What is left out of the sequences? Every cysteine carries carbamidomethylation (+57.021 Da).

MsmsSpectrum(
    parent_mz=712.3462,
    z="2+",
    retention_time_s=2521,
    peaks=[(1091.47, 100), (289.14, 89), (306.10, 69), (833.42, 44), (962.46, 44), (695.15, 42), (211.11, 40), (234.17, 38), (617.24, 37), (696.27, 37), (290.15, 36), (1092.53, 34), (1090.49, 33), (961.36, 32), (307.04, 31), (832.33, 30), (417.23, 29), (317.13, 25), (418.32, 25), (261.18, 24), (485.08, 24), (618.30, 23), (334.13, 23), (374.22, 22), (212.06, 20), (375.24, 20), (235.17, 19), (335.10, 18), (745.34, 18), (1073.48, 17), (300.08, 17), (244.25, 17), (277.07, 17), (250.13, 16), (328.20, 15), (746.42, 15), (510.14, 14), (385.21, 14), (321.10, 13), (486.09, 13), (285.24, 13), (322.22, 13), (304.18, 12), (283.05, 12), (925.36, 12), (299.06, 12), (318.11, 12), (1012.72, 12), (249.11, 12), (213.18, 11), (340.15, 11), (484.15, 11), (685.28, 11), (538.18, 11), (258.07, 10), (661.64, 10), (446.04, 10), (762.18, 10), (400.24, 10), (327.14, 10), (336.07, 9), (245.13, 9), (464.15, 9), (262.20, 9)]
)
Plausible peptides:
1. WFEESQSILER - 0.99
Modifications: none; Chemical formula: C64H94N16O21; Intensity explained: 21%; From protein: Polyketide synthase PksR (pksR, O31784)
Fragment matches: 304.18 y2, 417.23 y3, 617.24 y5, 745.34 y6, 832.33 y7, 961.36 y8, 1090.49 y9, 334.13 b2, 400.24 y3-17, 1073.48 y9-17, 306.10 a2

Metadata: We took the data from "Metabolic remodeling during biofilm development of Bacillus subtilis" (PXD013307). The sample was taken from Bacillus subtilis subsp. subtilis NCIB 3610 = ATCC 6051 = DSM 10. Conditions of this sample: strain: NCIB 3610; material: pellicle biofilm cells; time: 28 h. Digestion was done with trypsin. Which fragmentation method? HCD. MS2 resolution: low (0.5 m/z tolerance).